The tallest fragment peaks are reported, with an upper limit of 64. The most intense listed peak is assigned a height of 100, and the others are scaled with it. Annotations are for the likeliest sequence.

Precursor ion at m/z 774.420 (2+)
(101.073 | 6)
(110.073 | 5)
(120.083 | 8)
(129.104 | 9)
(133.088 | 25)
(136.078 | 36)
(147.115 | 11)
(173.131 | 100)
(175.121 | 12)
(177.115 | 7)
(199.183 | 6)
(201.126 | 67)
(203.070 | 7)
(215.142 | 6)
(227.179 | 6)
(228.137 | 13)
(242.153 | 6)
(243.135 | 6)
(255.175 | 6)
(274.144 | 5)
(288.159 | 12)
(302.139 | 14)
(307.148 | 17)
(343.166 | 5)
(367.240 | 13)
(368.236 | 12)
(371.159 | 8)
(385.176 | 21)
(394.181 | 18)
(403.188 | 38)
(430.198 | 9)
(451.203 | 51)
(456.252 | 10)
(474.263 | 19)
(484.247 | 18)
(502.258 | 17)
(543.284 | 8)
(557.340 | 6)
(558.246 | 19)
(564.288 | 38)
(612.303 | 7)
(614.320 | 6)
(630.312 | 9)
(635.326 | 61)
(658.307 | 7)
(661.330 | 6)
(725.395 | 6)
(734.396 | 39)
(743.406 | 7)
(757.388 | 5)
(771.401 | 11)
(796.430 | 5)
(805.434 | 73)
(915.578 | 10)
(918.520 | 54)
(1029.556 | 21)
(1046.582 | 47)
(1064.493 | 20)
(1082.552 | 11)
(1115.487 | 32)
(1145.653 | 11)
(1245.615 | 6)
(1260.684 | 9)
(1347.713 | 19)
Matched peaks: y1 +K 147.12, y2 +C[Carbamidomethyl] 307.15, y3 +S 394.18, y4 +G 451.20, y5 +L 564.29, y6 +A 635.33, y7 +V 734.40, y8 +A 805.43, y9 +L 918.52, y10 +Q 1046.58, y11 +V 1145.65, y12 +D 1260.68, y13 +S 1347.71, b2 +SL 201.13, b3 +S 288.16, b4 +D 403.19, b5 +V 502.26, b6 +Q 630.31, b7 +L 743.41, y1-H2O 129.10, y10-NH3 1029.56, b4-H2O 385.18, b5-H2O 484.25, b6-H2O 612.30, b7-H2O 725.40, b8-H2O 796.43, a2 173.13, a5 474.26, int SD 203.07, int VQ 228.14, int QL 242.15, int SDV 302.14, int DVQ 343.17, int SDVQ 430.20, int DVQL 456.25, imm(Q) 101.07
Peptide candidates:
#1 SLSDVQLAVALGSC[Carbamidomethyl]K	0.99
PTMs: carbamidomethylation on C14 | Theoretical neutral mass: 1546.8025 Da | Matched intensity: 74% | Protein: o-succinylbenzoate synthase (menC, A0AAW8R7E2) | Protein positions: 244-258 | Protein's organism: Carnobacterium divergens | Residues the ladder does not order: S1-L2

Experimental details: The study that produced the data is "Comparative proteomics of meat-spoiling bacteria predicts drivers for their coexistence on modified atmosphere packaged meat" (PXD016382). The sample: material: bacterial cells; medium: meat simulation medium; time: exponential growth phase. For digestion, trypsin was used. Precursors were fragmented using HCD; instrument: Q Exactive HF-X.